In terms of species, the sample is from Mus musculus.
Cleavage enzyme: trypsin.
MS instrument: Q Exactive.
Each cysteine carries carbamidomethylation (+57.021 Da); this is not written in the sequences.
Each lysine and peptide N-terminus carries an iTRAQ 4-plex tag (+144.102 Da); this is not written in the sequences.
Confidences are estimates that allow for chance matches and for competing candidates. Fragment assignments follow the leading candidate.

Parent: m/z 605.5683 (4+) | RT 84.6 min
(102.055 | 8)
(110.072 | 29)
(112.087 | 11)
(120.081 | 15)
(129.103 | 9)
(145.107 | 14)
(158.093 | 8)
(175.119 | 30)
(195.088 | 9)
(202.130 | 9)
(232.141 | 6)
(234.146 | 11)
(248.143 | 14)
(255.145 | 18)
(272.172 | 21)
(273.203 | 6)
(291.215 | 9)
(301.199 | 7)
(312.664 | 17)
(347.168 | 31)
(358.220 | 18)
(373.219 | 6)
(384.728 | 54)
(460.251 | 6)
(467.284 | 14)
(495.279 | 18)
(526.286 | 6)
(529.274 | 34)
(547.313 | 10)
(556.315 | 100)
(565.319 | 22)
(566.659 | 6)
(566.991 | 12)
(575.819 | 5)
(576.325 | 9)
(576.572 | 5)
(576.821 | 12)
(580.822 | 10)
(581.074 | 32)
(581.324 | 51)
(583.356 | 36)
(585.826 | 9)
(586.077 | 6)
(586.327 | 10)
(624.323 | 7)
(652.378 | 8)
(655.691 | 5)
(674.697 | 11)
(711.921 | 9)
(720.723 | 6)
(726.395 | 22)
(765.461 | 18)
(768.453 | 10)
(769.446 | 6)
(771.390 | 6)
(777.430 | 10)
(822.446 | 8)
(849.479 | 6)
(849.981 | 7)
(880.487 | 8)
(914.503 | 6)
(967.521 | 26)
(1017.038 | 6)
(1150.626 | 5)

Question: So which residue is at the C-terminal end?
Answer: Arginine, symbol R.

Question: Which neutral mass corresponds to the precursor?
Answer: Multiplying (m/z − 1.00728) by 4 gives a neutral mass of 2418.244 Da.

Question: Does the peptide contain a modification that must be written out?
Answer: Yes, as follows: phosphorylation on S10.

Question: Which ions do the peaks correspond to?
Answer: y(5)^2 = 384.728, precursor-98^4+i = 581.324, precursor-98^4 = 581.074, y(1) = 175.119, imm(H) = 110.072, b(4) = 495.279, b(3) = 358.220, b(5)^2 = 312.664, imm(F) = 120.081, b(4)^2 = 248.143, a(4) = 467.284, imm(R-17) = 112.087, y(5) = 768.453, b(8)^2 = 586.327, b(1) = 202.130, y(10)-98^2 = 711.921, imm(E) = 102.055, y(1)-17 = 158.093, b(2) = 301.199, b(5) = 624.323, y(12)-98^2+i = 849.981, b(6) = 771.390, y(8)-98^2 = 526.286, a(2) = 273.203, y(12)-98^2 = 849.479, y(9)-98 = 1150.626, y(9)-98^2 = 575.819

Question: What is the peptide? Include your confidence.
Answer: GVGHEFQKVS(+79.97)VDKSFSR
P(correct): 99%
Lower-ranked matches: nothing close

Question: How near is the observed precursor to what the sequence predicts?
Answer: Referenced to the computed m/z of 605.5678, the error is +0.8 ppm.

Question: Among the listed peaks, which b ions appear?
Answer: b1, b2, b3, b4, b5, b6 and b8.

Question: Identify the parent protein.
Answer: Ral GTPase-activating protein subunit alpha-1 (Ralgapa1, Q6GYP7), residues 701 to 717.

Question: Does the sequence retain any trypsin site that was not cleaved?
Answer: 2 left uncut: after K8 and K13.